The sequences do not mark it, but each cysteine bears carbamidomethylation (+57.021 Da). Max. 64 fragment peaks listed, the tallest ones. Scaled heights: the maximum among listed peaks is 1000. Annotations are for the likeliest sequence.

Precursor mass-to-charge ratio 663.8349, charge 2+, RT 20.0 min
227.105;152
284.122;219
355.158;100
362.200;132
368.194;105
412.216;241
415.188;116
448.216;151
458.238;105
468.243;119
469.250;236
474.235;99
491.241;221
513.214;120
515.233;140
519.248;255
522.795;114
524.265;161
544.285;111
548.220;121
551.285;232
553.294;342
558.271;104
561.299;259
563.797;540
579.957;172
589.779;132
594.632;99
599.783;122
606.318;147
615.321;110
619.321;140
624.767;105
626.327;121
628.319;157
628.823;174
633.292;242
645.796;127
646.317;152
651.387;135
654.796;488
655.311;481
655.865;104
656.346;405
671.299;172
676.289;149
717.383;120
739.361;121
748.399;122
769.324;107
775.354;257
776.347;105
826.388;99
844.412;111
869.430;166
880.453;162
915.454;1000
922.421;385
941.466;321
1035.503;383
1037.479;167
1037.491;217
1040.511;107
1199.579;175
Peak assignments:
ion	m/z
y10 2+	599.783
b5	651.387
precursor-NH3 2+	655.311
y6	676.289
b6-NH3	748.399
y7	775.354
y8	922.421
y9	1035.503
Proposed peptide: KYLFVNNEDGK
Confidence: 90%
Chemical formula: C60H91N15O19 | Calculated mass: 1325.6616 Da | Precursor error: -4.8 ppm | Share of listed intensity explained: 16% | Measured neutral mass: 1325.655 Da | Order taken from the database: N6-K11

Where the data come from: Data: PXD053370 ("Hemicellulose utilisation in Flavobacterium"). Sampled organism(s): Flavobacterium sp. F52. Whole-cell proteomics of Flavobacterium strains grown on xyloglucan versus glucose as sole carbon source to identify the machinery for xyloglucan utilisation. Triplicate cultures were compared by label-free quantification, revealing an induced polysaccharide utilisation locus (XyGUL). The peptides come from proteins digested with trypsin. The instrument was Orbitrap Fusion.